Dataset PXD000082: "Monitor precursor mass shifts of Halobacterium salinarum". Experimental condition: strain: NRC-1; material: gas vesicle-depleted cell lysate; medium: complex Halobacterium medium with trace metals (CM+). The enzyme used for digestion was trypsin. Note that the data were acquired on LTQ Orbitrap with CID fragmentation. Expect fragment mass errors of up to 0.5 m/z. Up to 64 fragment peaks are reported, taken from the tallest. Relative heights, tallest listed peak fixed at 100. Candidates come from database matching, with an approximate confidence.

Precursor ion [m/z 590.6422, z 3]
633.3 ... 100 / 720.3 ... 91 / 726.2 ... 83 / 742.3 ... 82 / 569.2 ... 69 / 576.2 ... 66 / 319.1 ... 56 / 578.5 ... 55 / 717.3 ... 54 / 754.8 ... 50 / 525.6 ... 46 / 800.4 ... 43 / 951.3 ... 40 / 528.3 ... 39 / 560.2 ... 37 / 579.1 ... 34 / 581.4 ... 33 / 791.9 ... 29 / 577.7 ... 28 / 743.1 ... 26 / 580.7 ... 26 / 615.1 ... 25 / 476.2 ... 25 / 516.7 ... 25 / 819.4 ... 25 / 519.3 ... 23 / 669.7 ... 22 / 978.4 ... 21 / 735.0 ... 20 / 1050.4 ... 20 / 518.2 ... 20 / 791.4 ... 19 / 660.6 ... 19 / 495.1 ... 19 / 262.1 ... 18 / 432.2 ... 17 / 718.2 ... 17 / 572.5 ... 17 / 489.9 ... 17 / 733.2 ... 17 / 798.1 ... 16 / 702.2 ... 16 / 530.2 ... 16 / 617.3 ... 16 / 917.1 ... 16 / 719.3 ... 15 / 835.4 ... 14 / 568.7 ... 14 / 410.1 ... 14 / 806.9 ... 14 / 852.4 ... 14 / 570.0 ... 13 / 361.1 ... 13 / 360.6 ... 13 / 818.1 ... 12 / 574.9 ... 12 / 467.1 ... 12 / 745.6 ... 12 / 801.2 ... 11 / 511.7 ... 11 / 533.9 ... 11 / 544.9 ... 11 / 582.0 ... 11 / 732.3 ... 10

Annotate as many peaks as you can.
262.1  y2 +SR
319.1  y3 +G
432.2  y4 +L
519.3  y5 +S
576.2  y6 +G
633.3  y7 +G
720.3  y8 +S
360.6  y8++
819.4  y9 +V
800.4  y17++
852.4  b9
951.3  b10 +V
476.2  b10++
525.6  b11++ +V
569.2  b12++ +S
669.7  b15++ +GGS
726.2  b16++ +L
754.8  b17++ +G
516.7  b11-H2O++
617.3  b14-H2O++
717.3  b16-H2O++
410.1  y9++ or y13+++

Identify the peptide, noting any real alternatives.
VAGDTVHATVVSGGSLGSR, probability 0.99

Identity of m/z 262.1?
m/z: 262.1 | Ion: y2 | Description: the last 2 residues (SR), charge 1+

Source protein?
Pyruvate kinase (pykA, Q9HSA5, Halobacterium salinarum), residues 133 to 151.

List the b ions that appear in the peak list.
b9, b10, b11, b12, b15, b16 and b17.

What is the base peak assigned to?
m/z 633.3 corresponds to y7, i.e. the last 7 residues (GGSLGSR), charge 1+.